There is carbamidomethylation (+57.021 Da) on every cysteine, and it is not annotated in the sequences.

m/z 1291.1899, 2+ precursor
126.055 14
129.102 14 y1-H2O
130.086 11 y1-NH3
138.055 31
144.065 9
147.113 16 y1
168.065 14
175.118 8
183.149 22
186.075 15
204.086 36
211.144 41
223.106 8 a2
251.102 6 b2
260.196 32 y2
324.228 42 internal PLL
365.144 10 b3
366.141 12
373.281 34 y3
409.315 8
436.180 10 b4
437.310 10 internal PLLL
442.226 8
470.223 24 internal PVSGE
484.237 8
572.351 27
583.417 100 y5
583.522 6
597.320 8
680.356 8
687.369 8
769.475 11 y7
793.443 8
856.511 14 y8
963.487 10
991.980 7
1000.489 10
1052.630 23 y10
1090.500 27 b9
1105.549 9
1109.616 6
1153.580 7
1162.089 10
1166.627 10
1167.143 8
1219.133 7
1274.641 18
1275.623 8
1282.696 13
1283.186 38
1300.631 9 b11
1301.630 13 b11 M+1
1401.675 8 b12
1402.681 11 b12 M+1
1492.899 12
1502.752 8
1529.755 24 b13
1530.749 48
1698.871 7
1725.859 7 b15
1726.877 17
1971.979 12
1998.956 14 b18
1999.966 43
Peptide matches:
1. SYNAQNQQRPLTQPVSGEPLLLK 0.99
Molecular formula: C113H185N33O36
Share of listed intensity explained: 44%
Backbone bonds with an ion: 13 of 22
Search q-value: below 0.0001
Protein: Cell surface A33 antigen (Gpa33, Q9JKA5)
Species: Mus musculus
Neutral mass: 2580.365 Da
Order taken from the database: S1-Y2, Q5-R9, P10-L11, P14-V15, G17-E18, P19-L20

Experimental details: The sample was sourced from Mus musculus. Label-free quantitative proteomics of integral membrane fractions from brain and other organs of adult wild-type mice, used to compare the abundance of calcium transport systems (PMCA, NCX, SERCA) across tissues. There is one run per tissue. Experimental condition: genotype: wild type; material: intestine; extract: integral membrane fraction (carbonate-extracted); time: adult. Protein cleavage by trypsin.